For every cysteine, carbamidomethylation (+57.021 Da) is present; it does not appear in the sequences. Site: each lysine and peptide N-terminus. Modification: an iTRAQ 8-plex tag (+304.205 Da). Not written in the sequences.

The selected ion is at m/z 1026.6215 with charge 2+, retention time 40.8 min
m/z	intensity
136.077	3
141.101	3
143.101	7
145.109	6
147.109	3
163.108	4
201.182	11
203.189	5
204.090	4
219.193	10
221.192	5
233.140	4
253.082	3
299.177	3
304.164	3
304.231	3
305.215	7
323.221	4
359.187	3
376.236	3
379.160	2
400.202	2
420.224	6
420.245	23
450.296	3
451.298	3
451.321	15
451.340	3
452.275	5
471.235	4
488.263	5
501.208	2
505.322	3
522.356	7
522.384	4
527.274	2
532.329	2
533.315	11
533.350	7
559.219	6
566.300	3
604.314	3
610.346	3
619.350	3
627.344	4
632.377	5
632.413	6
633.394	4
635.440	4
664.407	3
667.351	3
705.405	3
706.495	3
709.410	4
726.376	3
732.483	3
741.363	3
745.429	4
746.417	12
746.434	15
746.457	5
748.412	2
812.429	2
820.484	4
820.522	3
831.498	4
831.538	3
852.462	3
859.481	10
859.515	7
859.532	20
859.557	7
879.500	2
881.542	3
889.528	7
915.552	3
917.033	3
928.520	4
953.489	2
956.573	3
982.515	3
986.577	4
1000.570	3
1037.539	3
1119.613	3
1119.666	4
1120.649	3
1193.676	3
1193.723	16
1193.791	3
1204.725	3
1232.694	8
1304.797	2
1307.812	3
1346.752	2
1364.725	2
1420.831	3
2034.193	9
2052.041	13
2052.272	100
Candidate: DIVNLPYINAIAK
ID confidence: firm
Monoisotopic mass: 2051.2240 Da
Precursor mass error: +2.1 ppm
Bond coverage: 12 of 12
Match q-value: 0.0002
Neutral mass: 2051.228 Da
Residues whose order the peaks leave open: none
Assignments: 451.321 (y1+), 522.356 (y2+), 635.440 (y3+), 820.522 (y5+), 1193.723 (y8+), 1420.831 (y10+), 420.245 (b1+), 533.315 (b2+), 746.434 (b4+), 859.515 (b5+), 956.573 (b6+), 1119.613 (b7+), 1346.752 (b9+), 505.322 (a2+), 136.077 (imm(Y)), 305.215 (cleaved tag)

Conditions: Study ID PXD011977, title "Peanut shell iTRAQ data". The origin of the sample is Arachis hypogaea. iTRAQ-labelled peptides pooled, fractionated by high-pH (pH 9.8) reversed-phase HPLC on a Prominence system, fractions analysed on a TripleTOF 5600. Experimental condition: run type: fraction series; material: shell; extract: high-pH reversed-phase peptide fraction; itraq channels: mixed treatment conditions. The digestion used trypsin. Instrument of acquisition: TripleTOF 5600.